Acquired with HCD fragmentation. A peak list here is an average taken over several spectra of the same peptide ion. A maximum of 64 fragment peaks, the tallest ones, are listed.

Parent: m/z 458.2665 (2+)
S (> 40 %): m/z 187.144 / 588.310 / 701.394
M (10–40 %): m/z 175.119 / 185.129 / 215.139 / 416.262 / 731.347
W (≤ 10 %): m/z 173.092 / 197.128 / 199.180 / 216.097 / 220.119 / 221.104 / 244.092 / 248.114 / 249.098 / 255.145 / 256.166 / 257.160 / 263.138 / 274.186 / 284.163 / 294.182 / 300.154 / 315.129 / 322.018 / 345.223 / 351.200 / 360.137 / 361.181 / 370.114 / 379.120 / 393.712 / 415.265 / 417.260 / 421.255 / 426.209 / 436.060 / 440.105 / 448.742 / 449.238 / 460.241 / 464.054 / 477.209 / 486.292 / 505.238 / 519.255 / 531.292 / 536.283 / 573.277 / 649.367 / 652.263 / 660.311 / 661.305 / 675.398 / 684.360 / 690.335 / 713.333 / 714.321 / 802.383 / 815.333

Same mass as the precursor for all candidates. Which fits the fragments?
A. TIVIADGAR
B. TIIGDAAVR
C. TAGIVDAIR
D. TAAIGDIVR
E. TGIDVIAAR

Final answer: B, TIIGDAAVR.

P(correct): 99%
What each peak is: 175.119 y1 | 274.186 y2 | 345.223 y3 | 416.262 y4 | 531.292 y5 | 588.310 y6 | 701.394 y7 | 351.200 y7^2 | 215.139 b2 | 257.160 y2-17 | 197.128 b2-18 | 187.144 a2 | 244.092 internal GDA | 315.129 internal GDAA | 417.260 y4 13C